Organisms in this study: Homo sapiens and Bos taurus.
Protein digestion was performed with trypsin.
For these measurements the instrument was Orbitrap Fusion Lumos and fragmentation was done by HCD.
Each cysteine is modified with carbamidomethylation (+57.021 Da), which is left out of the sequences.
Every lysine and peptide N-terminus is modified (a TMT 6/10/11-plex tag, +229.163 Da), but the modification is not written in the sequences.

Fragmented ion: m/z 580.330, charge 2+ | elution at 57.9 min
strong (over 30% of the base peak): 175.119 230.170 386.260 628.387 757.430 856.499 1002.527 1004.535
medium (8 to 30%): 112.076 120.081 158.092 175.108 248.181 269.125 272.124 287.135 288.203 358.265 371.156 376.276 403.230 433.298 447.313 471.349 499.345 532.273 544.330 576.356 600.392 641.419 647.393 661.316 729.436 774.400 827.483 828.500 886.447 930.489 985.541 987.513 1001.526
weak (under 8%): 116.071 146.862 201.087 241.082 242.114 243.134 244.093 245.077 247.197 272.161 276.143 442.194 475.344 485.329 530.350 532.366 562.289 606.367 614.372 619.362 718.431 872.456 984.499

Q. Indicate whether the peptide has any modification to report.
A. Nope.

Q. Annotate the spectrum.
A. 175.119 -> y1+ +R, 403.230 -> y3+ +VE, 532.273 -> y4+ +E, 661.316 -> y5+ +E, 499.345 -> b3+ +VLG, 628.387 -> b4+ +E, 757.430 -> b5+ +E, 856.499 -> b6+ +V, 985.541 -> b7+ +E, 158.092 -> y1-NH3+, 287.135 -> y2-NH3+, 471.349 -> a3+, 600.392 -> a4+, 729.436 -> a5+, 828.500 -> a6+, 230.170 -> tag ion

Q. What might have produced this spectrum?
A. {"VLGEEVER": "good"}

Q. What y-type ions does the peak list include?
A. y1, y3, y4 and y5.

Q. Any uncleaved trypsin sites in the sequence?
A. There are none.